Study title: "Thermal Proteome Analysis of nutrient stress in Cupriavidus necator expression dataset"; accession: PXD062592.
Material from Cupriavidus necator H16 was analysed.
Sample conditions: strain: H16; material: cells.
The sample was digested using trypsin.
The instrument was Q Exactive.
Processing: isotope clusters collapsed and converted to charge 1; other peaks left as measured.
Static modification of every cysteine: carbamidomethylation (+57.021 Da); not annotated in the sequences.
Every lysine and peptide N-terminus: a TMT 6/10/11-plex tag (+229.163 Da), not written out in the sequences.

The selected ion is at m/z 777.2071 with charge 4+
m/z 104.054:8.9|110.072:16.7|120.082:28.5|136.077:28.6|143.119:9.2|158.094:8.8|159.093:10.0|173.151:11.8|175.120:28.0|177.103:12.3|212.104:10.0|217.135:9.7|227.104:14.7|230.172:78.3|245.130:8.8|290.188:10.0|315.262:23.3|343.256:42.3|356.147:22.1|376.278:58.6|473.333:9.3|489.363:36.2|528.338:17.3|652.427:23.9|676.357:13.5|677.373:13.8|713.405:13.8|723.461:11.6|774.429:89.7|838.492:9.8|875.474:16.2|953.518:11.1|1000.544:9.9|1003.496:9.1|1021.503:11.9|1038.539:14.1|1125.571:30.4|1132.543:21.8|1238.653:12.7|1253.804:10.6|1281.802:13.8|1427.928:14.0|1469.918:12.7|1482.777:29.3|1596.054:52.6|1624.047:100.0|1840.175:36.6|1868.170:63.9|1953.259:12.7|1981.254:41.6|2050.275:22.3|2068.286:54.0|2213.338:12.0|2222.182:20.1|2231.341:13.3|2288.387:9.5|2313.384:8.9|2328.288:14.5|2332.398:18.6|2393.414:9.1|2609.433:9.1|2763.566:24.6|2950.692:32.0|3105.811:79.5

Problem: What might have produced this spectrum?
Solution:
1) LPGTDKKPVPFLSYTPNAFLGR (prob. 0.99)

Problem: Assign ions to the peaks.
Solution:
175.120: y1
677.373: y6
774.429: y7
875.474: y8
1038.539: y9
1125.571: y10
1238.653: y11
1482.777: y13
2393.414: y17
2763.566: y21
343.256: b1
713.405: b5
1427.928: b7
1624.047: b9
1868.170: b11
1981.254: b12
2068.286: b13
2231.341: b14
2332.398: b15
158.094: y1-NH3
1021.503: y9-NH3
2050.275: b13-H2O
2213.338: b14-H2O
315.262: a1
1596.054: a9
1840.175: a11
1953.259: a12
3105.811: precursor
212.104: internal-PN
217.135: internal-PF-CO
245.130: internal-PF
120.082: F immonium
136.077: Y immonium
230.172: whole tag

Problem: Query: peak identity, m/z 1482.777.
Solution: m/z 1482.777, ion y13, the last 13 residues (PFLSYTPNAFLGR), charge 1+.